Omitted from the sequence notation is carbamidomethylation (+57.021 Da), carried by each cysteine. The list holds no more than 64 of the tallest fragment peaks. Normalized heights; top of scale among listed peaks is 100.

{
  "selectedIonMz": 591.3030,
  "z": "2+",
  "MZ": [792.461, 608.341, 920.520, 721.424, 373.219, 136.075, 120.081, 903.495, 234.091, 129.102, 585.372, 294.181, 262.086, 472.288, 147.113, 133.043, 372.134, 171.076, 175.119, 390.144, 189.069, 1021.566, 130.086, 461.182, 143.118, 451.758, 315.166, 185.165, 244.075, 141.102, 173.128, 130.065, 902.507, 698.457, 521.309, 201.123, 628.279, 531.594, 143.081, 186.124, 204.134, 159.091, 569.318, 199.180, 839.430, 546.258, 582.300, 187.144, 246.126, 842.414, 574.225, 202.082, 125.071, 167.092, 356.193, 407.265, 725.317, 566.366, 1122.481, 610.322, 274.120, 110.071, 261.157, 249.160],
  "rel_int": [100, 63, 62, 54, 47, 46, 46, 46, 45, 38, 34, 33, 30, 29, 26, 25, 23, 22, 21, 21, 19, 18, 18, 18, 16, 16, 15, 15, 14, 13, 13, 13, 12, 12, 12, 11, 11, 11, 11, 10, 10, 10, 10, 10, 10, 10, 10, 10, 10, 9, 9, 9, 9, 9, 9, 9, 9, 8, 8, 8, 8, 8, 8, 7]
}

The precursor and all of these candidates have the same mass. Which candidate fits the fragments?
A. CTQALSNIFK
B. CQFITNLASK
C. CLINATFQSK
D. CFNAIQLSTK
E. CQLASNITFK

A.

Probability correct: 99%
Fragment assignments: Imm-F at 120.081 | y1-H2O at 129.102 | y1-NH3 at 130.086 | a1 at 133.043 | y1 at 147.113 | int. LS-CO at 173.128 | int. LS at 201.123 | int. SN at 202.082 | a2 at 234.091 | b2-H2O at 244.075 | int. IF at 261.157 | b2 at 262.086 | y2 at 294.181 | int. LSN at 315.166 | b3-H2O at 372.134 | b3 at 390.144 | y3 at 407.265 | y8-H2O^2 at 451.758 | b4 at 461.182 | y4 at 521.309 | p-H2O^2 at 582.300 | y5 at 608.341 | y6 at 721.424 | y7 at 792.461 | y8-H2O at 902.507 | y8-NH3 at 903.495 | y8 at 920.520 | y9 at 1021.566